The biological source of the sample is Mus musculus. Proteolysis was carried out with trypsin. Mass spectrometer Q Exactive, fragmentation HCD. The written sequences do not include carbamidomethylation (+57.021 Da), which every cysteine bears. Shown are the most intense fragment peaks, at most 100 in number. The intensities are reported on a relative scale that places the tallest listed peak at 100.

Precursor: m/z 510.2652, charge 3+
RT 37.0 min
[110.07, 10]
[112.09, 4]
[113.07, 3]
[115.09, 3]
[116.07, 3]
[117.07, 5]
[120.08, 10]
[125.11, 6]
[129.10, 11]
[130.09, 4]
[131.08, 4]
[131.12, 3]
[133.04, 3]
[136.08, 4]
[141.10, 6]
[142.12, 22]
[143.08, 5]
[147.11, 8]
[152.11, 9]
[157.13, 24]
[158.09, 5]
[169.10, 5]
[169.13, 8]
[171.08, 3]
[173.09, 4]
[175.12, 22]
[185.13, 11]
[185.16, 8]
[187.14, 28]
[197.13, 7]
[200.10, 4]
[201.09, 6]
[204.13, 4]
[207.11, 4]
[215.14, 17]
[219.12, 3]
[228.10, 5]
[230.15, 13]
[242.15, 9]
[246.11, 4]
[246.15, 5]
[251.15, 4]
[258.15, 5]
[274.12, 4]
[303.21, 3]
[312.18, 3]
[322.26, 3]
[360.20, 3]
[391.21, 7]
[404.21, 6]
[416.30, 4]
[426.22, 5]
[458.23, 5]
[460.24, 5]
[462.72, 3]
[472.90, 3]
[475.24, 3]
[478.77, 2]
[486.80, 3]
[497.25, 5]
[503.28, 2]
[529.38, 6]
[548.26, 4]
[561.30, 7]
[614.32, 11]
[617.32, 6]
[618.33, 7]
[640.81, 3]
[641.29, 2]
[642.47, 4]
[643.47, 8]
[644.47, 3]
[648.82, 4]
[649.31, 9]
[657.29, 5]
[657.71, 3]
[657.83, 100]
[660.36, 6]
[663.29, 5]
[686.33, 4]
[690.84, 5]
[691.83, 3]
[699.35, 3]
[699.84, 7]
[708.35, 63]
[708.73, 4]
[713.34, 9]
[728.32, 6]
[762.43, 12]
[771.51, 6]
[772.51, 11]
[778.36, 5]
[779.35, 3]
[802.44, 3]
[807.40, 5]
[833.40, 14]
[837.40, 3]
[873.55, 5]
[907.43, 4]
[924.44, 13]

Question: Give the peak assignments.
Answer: 110.07 (Imm-H), 112.09 (Imm-R-NH3), 120.08 (Imm-F), 133.04 (Imm-C(cam)), 158.09 (y_1-NH3), 175.12 (y_1), 187.14 (a_2), 197.13 (b_2-H2O), 215.14 (b_2), 312.18 (y_2), 391.21 (SFR internal), 426.22 (y_3), 462.72 (y_8++), 497.25 (y_4), 614.32 (y_10++), 648.82 (y_11-H2O++), 649.31 (y_11-NH3++), 657.29 (y_5), 657.83 (y_11++), 699.35 (y_12-H2O++), 699.84 (y_12-NH3++), 708.35 (y_12++), 728.32 (y_6), 907.43 (y_8-NH3), 924.44 (y_8)

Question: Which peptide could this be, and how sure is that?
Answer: LTSFRPVACANHR
ID confidence: near certain
Also possible: none found

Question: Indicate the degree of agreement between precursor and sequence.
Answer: The theoretical value, m/z 510.2649, yields a relative error of +0.6 ppm.

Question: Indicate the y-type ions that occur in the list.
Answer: y1, y2, y3, y4, y5, y6, y8, y10, y11 and y12.

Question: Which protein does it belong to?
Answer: Beta-crystallin A4 (Cryba4, Q9JJV0), residues 91 to 103.